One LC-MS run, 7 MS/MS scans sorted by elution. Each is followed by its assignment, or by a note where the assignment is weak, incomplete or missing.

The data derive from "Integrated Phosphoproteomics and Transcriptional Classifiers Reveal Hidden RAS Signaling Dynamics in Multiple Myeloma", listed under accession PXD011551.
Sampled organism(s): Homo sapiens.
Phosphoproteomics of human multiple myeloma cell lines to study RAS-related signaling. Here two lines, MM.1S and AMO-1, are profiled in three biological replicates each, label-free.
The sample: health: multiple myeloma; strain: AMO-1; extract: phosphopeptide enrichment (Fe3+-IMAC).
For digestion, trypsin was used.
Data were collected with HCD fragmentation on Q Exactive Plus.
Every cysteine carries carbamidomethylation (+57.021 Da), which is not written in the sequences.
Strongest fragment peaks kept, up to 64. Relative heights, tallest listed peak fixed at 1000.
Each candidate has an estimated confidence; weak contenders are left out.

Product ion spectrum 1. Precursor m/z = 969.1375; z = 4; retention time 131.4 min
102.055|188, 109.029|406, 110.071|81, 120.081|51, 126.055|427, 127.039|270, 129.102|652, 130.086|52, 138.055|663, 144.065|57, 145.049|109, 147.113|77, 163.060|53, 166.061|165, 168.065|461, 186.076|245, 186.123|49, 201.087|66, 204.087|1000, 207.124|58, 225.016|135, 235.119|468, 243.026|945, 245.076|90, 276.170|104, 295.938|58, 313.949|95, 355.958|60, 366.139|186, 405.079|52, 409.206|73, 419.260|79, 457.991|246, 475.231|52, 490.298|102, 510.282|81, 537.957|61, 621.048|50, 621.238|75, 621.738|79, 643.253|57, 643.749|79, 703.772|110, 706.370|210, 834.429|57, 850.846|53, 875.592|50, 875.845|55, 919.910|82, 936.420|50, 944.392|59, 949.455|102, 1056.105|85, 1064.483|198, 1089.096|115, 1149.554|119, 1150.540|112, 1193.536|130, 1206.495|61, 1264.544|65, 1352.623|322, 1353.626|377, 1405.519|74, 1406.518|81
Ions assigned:
* 147.11 = y1
* 419.26 = y4
* 490.30 = y5
* 706.37 = y7
* 834.43 = y8
* 949.46 = y9
* 475.23 = y9²⁺
* 1064.48 = y10
* 1193.54 = y11
* 276.17 = b2
* 510.28 = b4
* 129.10 = y1-H2O
* 130.09 = y1-NH3
* 409.21 = y8-NH3²⁺
* 102.06 = Imm-E
* 110.07 = Imm-H
* 120.08 = Imm-F
Interpretation: FKPHPSNMMS(+79.97)KLS(+79.97)SEDEEEDEAEDDQSEASGKK selected as M+2
Estimated confidence: speculative, 15%
Runners-up: FKPHPSNMMS(+79.97)KLSS(+79.97)EDEEEDEAEDDQSEASGKK selected as M+2 (speculative, 15%); FKPHPS(+79.97)NMMS(+79.97)KLSSEDEEEDEAEDDQSEASGKK selected as M+2 (speculative, 15%); FKPHPS(+79.97)NMMSKLS(+79.97)SEDEEEDEAEDDQSEASGKK selected as M+2 (speculative, 10%)
Localization is not certain.
Measured neutral mass: 3872.521 Da (M+2 peak)

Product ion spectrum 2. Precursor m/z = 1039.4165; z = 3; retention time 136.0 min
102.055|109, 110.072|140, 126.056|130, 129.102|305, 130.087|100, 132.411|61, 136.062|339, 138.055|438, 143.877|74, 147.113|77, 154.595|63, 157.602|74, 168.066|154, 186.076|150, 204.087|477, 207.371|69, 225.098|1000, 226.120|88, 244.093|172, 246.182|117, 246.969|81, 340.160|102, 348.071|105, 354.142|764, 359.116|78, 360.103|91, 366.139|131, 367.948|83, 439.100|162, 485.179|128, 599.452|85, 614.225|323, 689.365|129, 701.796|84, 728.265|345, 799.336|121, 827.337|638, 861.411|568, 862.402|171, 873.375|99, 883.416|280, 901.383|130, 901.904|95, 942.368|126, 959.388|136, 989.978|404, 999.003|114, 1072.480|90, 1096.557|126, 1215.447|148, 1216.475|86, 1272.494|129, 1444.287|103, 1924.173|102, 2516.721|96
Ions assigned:
* 147.11 = y1
* 246.18 = y2
* 959.39 = y8
* 1072.48 = y9
* 225.10 = b2
* 354.14 = b3
* 485.18 = b4
* 614.23 = b5
* 728.27 = b6
* 827.34 = b7
* 942.37 = b8
* 1215.45 = b11
* 1272.49 = b12
* 129.10 = y1-H2O
* 130.09 = y1-NH3
* 689.37 = y6-H3PO4
* 861.41 = y8-H3PO4
* 901.38 = y17-H3PO4²⁺
* 799.34 = a7
* 226.12 = internal GPA
* 244.09 = internal EN
* 340.16 = internal GPAN
* 360.10 = internal DED
* 102.06 = Imm-E
* 110.07 = Imm-H
Interpretation: SHEMENVDSGEGPANEDEDIGDDS(+79.97)MKVK selected as M+2
Estimated confidence: good, 85%
Runners-up: SHEMENVDSGEGPAN(+0.98)EDEDIGDDS(+79.97)MKVK selected as M+1 (speculative, 15%)
Deamidation and a 13C precursor both add about 1 Da.
Calculated monoisotopic mass: 3113.2115 Da
Protein's organism: Homo sapiens
Measured neutral mass: 3115.228 Da (M+2 peak)
Stretches of unproven order: S1-H2, S9-E11, P13-D19, G21-K26

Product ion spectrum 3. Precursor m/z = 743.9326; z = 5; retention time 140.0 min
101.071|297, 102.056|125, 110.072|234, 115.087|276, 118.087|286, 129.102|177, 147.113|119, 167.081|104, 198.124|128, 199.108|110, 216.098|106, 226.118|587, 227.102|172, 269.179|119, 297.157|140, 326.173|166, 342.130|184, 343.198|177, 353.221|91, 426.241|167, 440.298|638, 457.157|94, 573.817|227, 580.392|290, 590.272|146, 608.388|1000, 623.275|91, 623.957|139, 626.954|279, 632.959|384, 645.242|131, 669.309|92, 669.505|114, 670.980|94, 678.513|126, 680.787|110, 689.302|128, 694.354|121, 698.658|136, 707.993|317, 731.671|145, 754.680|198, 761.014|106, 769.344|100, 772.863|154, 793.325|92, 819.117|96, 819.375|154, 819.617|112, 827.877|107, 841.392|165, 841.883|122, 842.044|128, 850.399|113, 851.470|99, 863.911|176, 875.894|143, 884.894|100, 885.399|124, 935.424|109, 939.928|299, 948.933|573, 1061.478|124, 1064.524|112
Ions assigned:
* 118.09 = y1
* 343.20 = y3
* 623.28 = y5
* 440.30 = b4
* 269.18 = b5²⁺
* 608.39 = b6
* 353.22 = b7²⁺
* 1064.52 = b10
* 772.86 = b15²⁺
* 841.39 = b16²⁺
* 884.89 = b17²⁺
* 590.27 = b17³⁺
* 948.93 = b18²⁺
* 632.96 = b18³⁺
* 1061.48 = b20²⁺
* 707.99 = b20³⁺
* 731.67 = b21³⁺
* 326.17 = y3-NH3
* 875.89 = b17-H2O²⁺
* 939.93 = b18-H2O²⁺
* 580.39 = a6
* 198.12 = internal QP-CO
* 199.11 = internal PE-CO
* 216.10 = internal SQ
* 226.12 = internal QP
* 227.10 = internal PE
* 297.16 = internal PQA
* 342.13 = internal PED
* 457.16 = internal PEDD
* 101.07 = Imm-Q
* 102.06 = Imm-E
* 110.07 = Imm-H
* 885.40 = b17²⁺ 13C
Interpretation: RLLGPAPEDDGGHNDHSQPQASQDQDSHTLS(+79.97)PQV selected as M+2
Estimated confidence: fair, 65%
Runners-up: RLLGPAPEDDGGHNDHSQPQASQDQDS(+79.97)HTLSPQV selected as M+2 (speculative, 10%); RLLGPAPEDDGGHNDHSQPQAS(+79.97)QDQDSHTLSPQV selected as M+2 (speculative, 5%)
Localization is not certain.
Measured neutral mass: 3714.627 Da (M+2 peak)

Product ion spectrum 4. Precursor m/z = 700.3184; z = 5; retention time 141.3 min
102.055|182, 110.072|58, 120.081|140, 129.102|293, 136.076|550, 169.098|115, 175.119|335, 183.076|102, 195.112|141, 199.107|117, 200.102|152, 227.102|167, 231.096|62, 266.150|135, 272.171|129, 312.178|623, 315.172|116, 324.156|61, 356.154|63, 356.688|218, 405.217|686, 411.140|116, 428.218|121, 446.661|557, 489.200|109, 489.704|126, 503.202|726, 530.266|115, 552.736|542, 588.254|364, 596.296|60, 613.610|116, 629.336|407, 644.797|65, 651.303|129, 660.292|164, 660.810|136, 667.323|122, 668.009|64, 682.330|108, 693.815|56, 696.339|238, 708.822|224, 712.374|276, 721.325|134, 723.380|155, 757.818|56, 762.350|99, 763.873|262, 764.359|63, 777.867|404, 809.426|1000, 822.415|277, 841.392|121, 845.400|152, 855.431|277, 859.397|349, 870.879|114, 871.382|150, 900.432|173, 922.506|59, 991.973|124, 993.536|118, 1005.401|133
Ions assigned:
* 175.12 = y1
* 757.82 = y13²⁺
* 596.30 = b9²⁺
* 660.81 = b10²⁺
* 696.34 = b11²⁺
* 777.87 = b12²⁺
* 859.40 = b13²⁺
* 991.97 = b16²⁺
* 315.17 = y3-H3PO4
* 530.27 = y5-H3PO4
* 660.29 = y12-H3PO4²⁺
* 708.82 = y13-H3PO4²⁺
* 841.39 = y16-H3PO4²⁺
* 266.15 = internal PPA
* 102.06 = Imm-E
* 110.07 = Imm-H
* 136.08 = Imm-Y
Interpretation: RRPHKEEEEEAYYPPAPPPYSETDSQAS(+79.97)R selected as M+1
Estimated confidence: speculative, 30%
Runners-up: RRPHKEEEEEAYYPPAPPPYSETDS(+79.97)QASR selected as M+1 (speculative, 20%); RRPHKEEEEEAYYPPAPPPY(+79.97)SETDSQASR selected as M+1 (speculative, 20%); RRPHKEEEEEAYYPPAPPPYS(+79.97)ETDSQASR selected as M+1 (speculative, 20%)
Localization is not certain.
Protein's organism: Homo sapiens
Measured neutral mass: 3496.556 Da (M+1 peak)

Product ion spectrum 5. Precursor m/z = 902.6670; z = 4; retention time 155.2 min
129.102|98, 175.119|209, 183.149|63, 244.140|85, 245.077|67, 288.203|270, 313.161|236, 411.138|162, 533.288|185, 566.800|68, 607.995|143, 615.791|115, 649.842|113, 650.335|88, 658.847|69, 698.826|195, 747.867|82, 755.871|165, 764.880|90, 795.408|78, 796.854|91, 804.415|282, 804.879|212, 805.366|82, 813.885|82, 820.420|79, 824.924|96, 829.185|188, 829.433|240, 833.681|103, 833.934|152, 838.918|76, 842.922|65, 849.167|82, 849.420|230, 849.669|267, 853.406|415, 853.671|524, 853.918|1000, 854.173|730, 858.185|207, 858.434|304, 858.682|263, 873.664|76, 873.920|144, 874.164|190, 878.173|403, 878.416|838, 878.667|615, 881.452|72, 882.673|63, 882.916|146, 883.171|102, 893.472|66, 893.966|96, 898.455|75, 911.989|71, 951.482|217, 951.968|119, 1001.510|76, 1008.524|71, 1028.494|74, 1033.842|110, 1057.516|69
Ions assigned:
* 175.12 = y1
* 288.20 = y2
* 533.29 = y4
* 951.48 = y15²⁺
* 1057.52 = y17²⁺
* 244.14 = b2
* 411.14 = b3
* 615.79 = b10²⁺
* 1008.52 = y17-H3PO4²⁺
* 313.16 = b3-H3PO4
* 805.37 = b7-H2O
* 566.80 = b10-H3PO4²⁺
* 698.83 = b12-H3PO4²⁺
* 878.17 = parent-H3PO4⁴⁺
* 878.42 = parent-H3PO4⁴⁺ 13C
* 878.67 = parent-H3PO4⁴⁺ 13C2
Interpretation: SRS(+79.97)PITTNHRPS(+79.97)PDPEQRPLRS(+79.97)PLDNMIR
Estimated confidence: good, 85%
Calculated monoisotopic mass: 3606.6317 Da
Precursor mass error: +2.0 ppm
Protein's organism: Homo sapiens
Measured neutral mass: 3606.639 Da
Stretches of unproven order: S1-R2, P4-R10, P11-S12, P13-D14, P15-D25, N26-M27

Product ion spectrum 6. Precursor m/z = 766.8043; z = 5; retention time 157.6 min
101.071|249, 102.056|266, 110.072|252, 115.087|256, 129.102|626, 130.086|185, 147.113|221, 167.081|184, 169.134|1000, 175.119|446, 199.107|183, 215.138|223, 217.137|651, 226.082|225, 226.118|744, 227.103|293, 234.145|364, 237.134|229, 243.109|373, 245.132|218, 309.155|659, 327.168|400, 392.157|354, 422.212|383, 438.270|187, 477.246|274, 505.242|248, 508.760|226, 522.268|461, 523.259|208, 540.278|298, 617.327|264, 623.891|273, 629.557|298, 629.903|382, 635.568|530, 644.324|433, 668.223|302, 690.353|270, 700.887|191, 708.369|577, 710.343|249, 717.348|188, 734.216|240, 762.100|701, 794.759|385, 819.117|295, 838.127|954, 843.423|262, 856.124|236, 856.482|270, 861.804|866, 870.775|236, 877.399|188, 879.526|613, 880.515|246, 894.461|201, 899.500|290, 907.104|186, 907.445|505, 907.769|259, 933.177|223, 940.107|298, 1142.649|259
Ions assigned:
* 175.12 = y1
* 794.76 = y21³⁺
* 894.46 = y25³⁺
* 243.11 = b2
* 540.28 = b5
* 708.37 = b7
* 879.53 = y16-H3PO4²⁺
* 1142.65 = y21-H3PO4²⁺
* 226.08 = b2-NH3
* 522.27 = b5-H2O
* 690.35 = b7-H2O
* 101.07 = a1
* 309.16 = internal PQT-H2O
* 327.17 = internal PQT
* 392.16 = internal T(+79.97)LP
* 102.06 = Imm-E
* 110.07 = Imm-H
Interpretation: QNPSLPAPQTLAGGNPETAQPHAGT(+79.97)LPRPRPVPKPR selected as M+2
Estimated confidence: tentative, 40%
Runners-up: QNPSLPAPQTLAGGNPET(+79.97)AQPHAGTLPRPRPVPKPR selected as M+2 (speculative, 10%); QNPSLPAPQT(+79.97)LAGGNPETAQPHAGTLPRPRPVPKPR selected as M+2 (speculative, 5%)
Localization is not certain.
Measured neutral mass: 3828.985 Da (M+2 peak)

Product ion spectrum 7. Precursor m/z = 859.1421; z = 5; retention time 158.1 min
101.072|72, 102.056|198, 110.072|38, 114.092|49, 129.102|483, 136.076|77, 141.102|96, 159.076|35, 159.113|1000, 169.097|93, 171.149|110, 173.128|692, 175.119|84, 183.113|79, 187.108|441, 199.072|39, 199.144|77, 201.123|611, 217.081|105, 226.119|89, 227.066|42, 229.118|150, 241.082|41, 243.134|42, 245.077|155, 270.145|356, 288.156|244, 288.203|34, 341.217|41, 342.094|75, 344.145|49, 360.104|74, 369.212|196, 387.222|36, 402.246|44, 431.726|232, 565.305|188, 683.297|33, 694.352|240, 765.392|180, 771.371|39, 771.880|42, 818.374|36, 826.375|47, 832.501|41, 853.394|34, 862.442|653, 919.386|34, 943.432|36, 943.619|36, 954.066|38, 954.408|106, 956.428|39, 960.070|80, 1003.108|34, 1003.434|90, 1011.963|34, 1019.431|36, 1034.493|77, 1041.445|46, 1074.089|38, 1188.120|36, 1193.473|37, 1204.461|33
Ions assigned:
* 175.12 = y1
* 288.20 = y2
* 402.25 = y3
* 565.31 = y4
* 694.35 = y5
* 765.39 = y6
* 862.44 = y7
* 431.73 = y7²⁺
* 1034.49 = y9
* 187.11 = b2
* 288.16 = b3
* 387.22 = b4
* 169.10 = b2-H2O
* 270.15 = b3-H2O
* 369.21 = b4-H2O
* 956.43 = b9-H2O
* 159.11 = a2
* 171.15 = internal VV-CO
* 173.13 = internal VT-CO
* 183.11 = internal VT-H2O
* 199.14 = internal VV
* 201.12 = internal VT
* 217.08 = internal ED-CO
* 227.07 = internal ED-H2O
* 229.12 = internal VE
* 245.08 = internal ED
* 342.09 = internal EDD-H2O
* 344.15 = internal VED
* 360.10 = internal EDD
* 102.06 = Imm-E
* 110.07 = Imm-H
* 136.08 = Imm-Y
Interpretation: SVTVVEDDEDEDGDDLLHHHHGSHCS(+79.97)SS(+79.97)GDPAEYNLR selected as M+1
Estimated confidence: speculative, 20%
Runners-up: SVTVVEDDEDEDGDDLLHHHHGS(+79.97)HCSSS(+79.97)GDPAEYNLR selected as M+1 (speculative, 20%); SVTVVEDDEDEDGDDLLHHHHGSHCSS(+79.97)S(+79.97)GDPAEYNLR selected as M+1 (speculative, 15%); SVTVVEDDEDEDGDDLLHHHHGSHCS(+79.97)S(+79.97)SGDPAEYNLR selected as M+1 (speculative, 15%)
Localization is not certain.
Measured neutral mass: 4290.674 Da (M+1 peak)